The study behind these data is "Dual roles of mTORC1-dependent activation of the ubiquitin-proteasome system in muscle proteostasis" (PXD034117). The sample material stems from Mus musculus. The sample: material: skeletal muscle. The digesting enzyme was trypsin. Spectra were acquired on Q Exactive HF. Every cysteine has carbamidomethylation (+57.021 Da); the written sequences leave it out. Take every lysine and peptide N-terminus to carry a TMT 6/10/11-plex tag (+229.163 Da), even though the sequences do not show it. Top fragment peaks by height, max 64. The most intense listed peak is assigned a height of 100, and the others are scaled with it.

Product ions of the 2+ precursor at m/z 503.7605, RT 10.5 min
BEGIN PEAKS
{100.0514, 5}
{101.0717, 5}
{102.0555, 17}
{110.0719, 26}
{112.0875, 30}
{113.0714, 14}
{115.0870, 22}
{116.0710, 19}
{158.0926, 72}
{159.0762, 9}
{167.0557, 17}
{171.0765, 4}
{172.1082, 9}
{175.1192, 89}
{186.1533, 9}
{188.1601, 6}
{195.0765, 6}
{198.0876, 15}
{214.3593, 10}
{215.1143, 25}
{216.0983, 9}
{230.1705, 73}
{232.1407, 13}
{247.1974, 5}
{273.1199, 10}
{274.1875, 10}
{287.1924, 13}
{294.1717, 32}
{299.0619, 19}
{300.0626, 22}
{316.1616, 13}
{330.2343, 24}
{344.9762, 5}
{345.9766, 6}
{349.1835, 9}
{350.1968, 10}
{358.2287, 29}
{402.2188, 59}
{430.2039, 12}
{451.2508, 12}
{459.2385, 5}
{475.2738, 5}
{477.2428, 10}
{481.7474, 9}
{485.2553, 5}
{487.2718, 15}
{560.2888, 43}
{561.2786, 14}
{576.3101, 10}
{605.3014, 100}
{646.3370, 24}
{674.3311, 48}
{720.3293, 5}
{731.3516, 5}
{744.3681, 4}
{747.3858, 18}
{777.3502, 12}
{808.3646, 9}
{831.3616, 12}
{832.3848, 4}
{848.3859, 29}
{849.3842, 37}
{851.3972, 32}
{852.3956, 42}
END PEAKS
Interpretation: GDTGNTGR
Estimated probability: 99%
Modifications: only the fixed ones
Error: +2.2 ppm
Intensity explained: 49%
Measured neutral mass: 1005.506 Da
Ions assigned: 112.0875: R-NH3 immonium; 158.0926: y1-NH3; 175.1192: y1; 215.1143: y2-NH3; 230.1705: intact tag; 232.1407: y2; 273.1199: internal TGN; 287.1924: b1; 316.1616: y3-NH3; 402.2188: b2; 430.2039: y4-NH3; 475.2738: a3; 485.2553: b3-H2O; 560.2888: b4; 605.3014: y6; 646.3370: a5; 674.3311: b5; 720.3293: y7